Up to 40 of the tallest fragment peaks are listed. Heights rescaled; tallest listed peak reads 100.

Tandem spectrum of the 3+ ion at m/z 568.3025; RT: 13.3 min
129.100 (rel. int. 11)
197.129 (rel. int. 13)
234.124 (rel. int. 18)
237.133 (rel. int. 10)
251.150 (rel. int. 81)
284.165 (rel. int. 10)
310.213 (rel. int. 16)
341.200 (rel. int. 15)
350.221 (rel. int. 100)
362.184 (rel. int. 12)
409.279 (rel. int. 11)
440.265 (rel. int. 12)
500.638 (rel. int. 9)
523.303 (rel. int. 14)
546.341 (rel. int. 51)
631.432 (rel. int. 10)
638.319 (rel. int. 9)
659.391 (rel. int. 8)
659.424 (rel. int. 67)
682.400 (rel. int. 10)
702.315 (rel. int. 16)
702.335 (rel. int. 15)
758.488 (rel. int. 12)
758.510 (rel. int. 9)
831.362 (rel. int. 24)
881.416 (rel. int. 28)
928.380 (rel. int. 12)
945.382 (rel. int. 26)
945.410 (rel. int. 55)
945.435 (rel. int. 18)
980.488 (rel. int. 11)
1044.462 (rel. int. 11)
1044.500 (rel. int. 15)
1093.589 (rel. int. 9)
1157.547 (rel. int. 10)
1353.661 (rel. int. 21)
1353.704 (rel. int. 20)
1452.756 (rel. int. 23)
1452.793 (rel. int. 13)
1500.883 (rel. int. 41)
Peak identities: [(440.265, "y4"), (702.315, "y6"), (831.362, "y7"), (945.410, "y8"), (1044.462, "y9"), (1157.547, "y10"), (1353.704, "y12"), (1452.756, "y13"), (251.150, "b2"), (350.221, "b3"), (546.341, "b5"), (659.424, "b6"), (758.488, "b7"), (881.416, "y8-CH4SO"), (928.380, "y8-NH3"), (631.432, "a6"), (197.129, "internal VP"), (237.133, "internal HV"), (310.213, "internal PVL"), (409.279, "internal VPVL")]
Likeliest peptide: LHVPVLVNEDM(+15.99)VGHK
Probability: 0.99
Alternative assignments: none
Elemental formula: C75H123N21O22S
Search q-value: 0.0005
Neutral mass: 1701.886 Da

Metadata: Protein cleavage by trypsin. Instrument = Q Exactive HF.